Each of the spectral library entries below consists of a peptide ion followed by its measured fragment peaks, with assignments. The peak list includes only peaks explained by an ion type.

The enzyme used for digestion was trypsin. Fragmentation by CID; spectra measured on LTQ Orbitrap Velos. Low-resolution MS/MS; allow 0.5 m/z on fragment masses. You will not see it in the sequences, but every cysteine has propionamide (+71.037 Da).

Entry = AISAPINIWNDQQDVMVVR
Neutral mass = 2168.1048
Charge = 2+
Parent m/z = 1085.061
(373.3, 6) "y3"
(504.3, 15) "y4"
(505.3, 4) "y4 isotope"
(603.4, 7) "y5"
(649.4, 8) "b7-H2O"
(667.4, 4) "b7"
(718.4, 11) "y6"
(762.6, 5) "b8-H2O"
(763.5, 6) "b8-NH3"
(780.6, 10) "b8"
(846.5, 7) "y7"
(847.6, 4) "y7 isotope"
(914.2, 100) "y15++"
(949.7, 33) "y16++"
(957.7, 4) "y8-NH3"
(974.6, 12) "y8"
(975.7, 4) "y8 isotope"
(993.2, 24) "y17++"
(1203.7, 31) "y10"
(1204.7, 15) "y10 isotope"
(1372.7, 6) "y11-NH3"
(1389.7, 74) "y11"
(1390.8, 47) "y11 isotope"
(1502.7, 11) "y12"
(1503.8, 8) "y12 isotope"
(1616.8, 18) "y13"
(1617.8, 13) "y13 isotope"
(1648.9, 6) "b15-NH3"
(1665.9, 7) "b15"
(1666.9, 6) "b15 isotope"
(1779.9, 4) "b16-NH3"
(1797.1, 5) "b16"
(1798.0, 6) "b16 isotope"
(1827.0, 13) "y15"
(1828.0, 14) "y15 isotope"
(1995.0, 4) "b18"
//
Probability correct: 0.99

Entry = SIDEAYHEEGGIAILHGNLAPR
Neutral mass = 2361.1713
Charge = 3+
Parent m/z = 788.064
(382.8, 23) "y7++"
(439.4, 10) "y8++"
(498.2, 7) "b5-H2O"
(531.4, 13) "y10++"
(570.3, 11) "y5"
(616.6, 12) "y12++ or y17+++"
(627.4, 82) "y6"
(628.4, 30) "y6 isotope"
(640.1, 8) "y18+++"
(645.1, 10) "y13++"
(651.1, 8) "b12++"
(683.3, 35) "y19+++"
(687.0, 24) "b13++"
(709.5, 18) "y14++"
(721.7, 57) "y20+++"
(743.5, 10) "b14++"
(747.4, 10) "y7-NH3"
(764.5, 100) "y7"
(765.5, 49) "y7 isotope"
(774.2, 36) "y15++"
(816.5, 8) "b7"
(842.7, 90) "y16++"
(868.7, 25) "b16++"
(877.5, 35) "y8"
(878.6, 14) "y8 isotope"
(897.0, 15) "b17++"
(924.3, 50) "y17++"
(945.5, 9) "b8"
(959.7, 27) "y18++"
(990.6, 15) "y9"
(1010.4, 9) "b19++"
(1024.4, 16) "y19++"
(1046.3, 23) "b20++"
(1061.7, 11) "y10"
(1081.8, 53) "y20++"
(1188.5, 15) "b11"
(1301.6, 10) "b12"
(1372.6, 25) "b13"
(1373.6, 12) "b13 isotope"
(1485.7, 9) "b14"
(1486.7, 8) "b14 isotope"
(1598.8, 17) "b15"
(1599.7, 9) "b15 isotope"
//
Probability correct: 0.99